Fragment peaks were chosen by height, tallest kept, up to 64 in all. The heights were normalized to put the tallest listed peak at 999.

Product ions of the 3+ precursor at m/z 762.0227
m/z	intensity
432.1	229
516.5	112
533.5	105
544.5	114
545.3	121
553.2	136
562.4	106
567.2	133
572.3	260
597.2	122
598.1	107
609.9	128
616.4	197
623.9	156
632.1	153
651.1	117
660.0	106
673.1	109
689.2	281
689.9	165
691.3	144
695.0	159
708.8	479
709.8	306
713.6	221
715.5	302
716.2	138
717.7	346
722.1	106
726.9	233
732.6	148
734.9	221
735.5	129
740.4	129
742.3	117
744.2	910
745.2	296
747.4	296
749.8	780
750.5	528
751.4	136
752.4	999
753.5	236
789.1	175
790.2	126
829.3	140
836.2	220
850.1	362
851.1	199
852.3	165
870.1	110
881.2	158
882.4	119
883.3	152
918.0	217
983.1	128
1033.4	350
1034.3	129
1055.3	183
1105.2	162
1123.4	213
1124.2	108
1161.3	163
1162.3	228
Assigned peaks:
  432.1 y3 +QER
  545.3 y4 +L
  632.1 y5 +S
  689.2 y6 +G
  836.2 y7 +M(ox)
  1123.4 y10 +GTE
  562.4 y10++
  717.7 y13++ +PTL
  722.1 b7
  850.1 b8 +Q
  1055.3 b20++
  609.9 b12++ or y11-H2O++
  851.1 b8 M+1
  1124.2 y10 M+1
Putative peptide: M(ox)PSAVGYQPTLGTEM(ox)GSLQER
Confidence: 0.90
Modifications: oxidation on M1 and oxidation on M15
Chemical formula: C95H154N26O35S2
Calculated monoisotopic mass: 2283.0511 Da
Precursor mass error: -2.1 ppm
Cleavages seen: 9 of 20

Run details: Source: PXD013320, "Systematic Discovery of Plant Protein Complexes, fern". Sample origin: Ceratopteris richardii. Recorded for this sample: run type: fraction series; material: frond extract; extract: native extract, size exclusion chromatography. Digestion enzyme: trypsin. The measurements were made on Orbitrap Fusion. Fragments were measured at unit resolution, so match them within 0.5 m/z.